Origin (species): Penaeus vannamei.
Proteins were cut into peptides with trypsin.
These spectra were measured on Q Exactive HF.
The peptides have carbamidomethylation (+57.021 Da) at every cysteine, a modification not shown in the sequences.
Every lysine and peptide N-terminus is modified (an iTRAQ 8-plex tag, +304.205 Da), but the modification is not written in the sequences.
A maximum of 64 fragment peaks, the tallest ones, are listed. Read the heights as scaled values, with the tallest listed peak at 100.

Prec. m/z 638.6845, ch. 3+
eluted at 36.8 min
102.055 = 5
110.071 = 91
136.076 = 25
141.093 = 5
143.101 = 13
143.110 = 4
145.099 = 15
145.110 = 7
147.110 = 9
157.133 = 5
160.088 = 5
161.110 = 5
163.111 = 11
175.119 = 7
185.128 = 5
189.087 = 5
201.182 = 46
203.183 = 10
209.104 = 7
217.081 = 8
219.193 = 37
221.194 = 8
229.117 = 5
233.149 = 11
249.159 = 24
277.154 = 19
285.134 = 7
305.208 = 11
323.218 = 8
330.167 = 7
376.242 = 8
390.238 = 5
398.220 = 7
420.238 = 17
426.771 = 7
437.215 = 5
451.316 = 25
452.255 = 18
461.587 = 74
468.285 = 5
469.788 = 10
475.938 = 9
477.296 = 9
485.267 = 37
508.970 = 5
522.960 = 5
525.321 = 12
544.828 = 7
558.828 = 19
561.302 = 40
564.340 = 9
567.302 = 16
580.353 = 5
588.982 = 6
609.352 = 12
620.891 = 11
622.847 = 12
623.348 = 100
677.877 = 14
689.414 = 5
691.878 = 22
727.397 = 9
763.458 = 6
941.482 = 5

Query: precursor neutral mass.
The m/z less the proton mass (1.00728), all multiplied by 3, is 1913.032 Da.

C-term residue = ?
Leucine or isoleucine, written L/I.

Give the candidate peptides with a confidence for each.
* DKTYEHALDTI | 0.99

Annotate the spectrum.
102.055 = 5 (imm E)
110.071 = 91 (imm H)
136.076 = 25 (imm Y)
141.093 = 5 (none)
143.101 = 13 (none)
143.110 = 4 (none)
145.099 = 15 (none)
145.110 = 7 (none)
147.110 = 9 (none)
157.133 = 5 (none)
160.088 = 5 (none)
161.110 = 5 (none)
163.111 = 11 (none)
175.119 = 7 (none)
185.128 = 5 (none)
189.087 = 5 (none)
201.182 = 46 (none)
203.183 = 10 (none)
209.104 = 7 (none)
217.081 = 8 (none)
219.193 = 37 (none)
221.194 = 8 (none)
229.117 = 5 (none)
233.149 = 11 (y2+)
249.159 = 24 (none)
277.154 = 19 (none)
285.134 = 7 (none)
305.208 = 11 (none)
323.218 = 8 (none)
330.167 = 7 (y3-H2O+)
376.242 = 8 (none)
390.238 = 5 (none)
398.220 = 7 (none)
420.238 = 17 (b1+)
426.771 = 7 (b2++)
437.215 = 5 (int(HALD))
451.316 = 25 (none)
452.255 = 18 (none)
461.587 = 74 (none)
468.285 = 5 (none)
469.788 = 10 (none)
475.938 = 9 (none)
477.296 = 9 (b3++)
485.267 = 37 (none)
508.970 = 5 (none)
522.960 = 5 (none)
525.321 = 12 (none)
544.828 = 7 (none)
558.828 = 19 (b4++)
561.302 = 40 (none)
564.340 = 9 (none)
567.302 = 16 (none)
580.353 = 5 (none)
588.982 = 6 (none)
609.352 = 12 (none)
620.891 = 11 (none)
622.847 = 12 (none)
623.348 = 100 (b5++)
677.877 = 14 (none)
689.414 = 5 (none)
691.878 = 22 (b6++)
727.397 = 9 (b7++)
763.458 = 6 (none)
941.482 = 5 (none)

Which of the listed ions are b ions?
b1, b2, b3, b4, b5, b6 and b7.

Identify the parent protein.
PCI domain-containing protein (C7M84_003718, A0A3R7MIP7), residues 359 to 369.

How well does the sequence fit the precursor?
The calculated m/z comes out at 638.6858, for an error of -2.0 ppm.

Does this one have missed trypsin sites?
Count: 1. Location: after K2.